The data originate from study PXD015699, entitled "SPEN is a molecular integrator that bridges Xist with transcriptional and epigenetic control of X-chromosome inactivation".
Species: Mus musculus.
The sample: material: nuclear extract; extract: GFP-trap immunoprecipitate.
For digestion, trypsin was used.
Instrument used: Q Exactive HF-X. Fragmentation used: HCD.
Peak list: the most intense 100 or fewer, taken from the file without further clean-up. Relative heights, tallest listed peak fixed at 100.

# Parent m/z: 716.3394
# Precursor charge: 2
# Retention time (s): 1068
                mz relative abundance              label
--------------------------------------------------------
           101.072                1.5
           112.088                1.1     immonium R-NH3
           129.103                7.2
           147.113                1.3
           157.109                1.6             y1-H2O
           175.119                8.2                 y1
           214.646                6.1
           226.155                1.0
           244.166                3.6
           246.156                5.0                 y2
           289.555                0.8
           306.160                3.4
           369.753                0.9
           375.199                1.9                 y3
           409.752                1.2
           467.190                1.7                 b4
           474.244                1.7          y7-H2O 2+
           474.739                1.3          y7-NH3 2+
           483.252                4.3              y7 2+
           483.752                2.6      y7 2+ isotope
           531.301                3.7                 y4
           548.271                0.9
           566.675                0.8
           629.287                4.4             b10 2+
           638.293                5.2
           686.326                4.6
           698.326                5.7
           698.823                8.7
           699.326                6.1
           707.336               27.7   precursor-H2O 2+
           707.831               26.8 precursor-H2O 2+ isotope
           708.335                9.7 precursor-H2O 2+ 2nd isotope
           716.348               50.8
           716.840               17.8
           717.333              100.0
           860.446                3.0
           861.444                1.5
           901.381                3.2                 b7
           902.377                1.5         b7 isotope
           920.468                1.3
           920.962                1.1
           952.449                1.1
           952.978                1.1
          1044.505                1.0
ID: DVHDYRDREAR (secure)
Molecular formula: C58H90N22O21
Calculated monoisotopic mass: 1430.6651 Da
Share of listed intensity explained: 31%
Backbone bonds with an ion: 5 of 10
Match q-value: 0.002
Organism: Mus musculus
Neutral mass: 1430.664 Da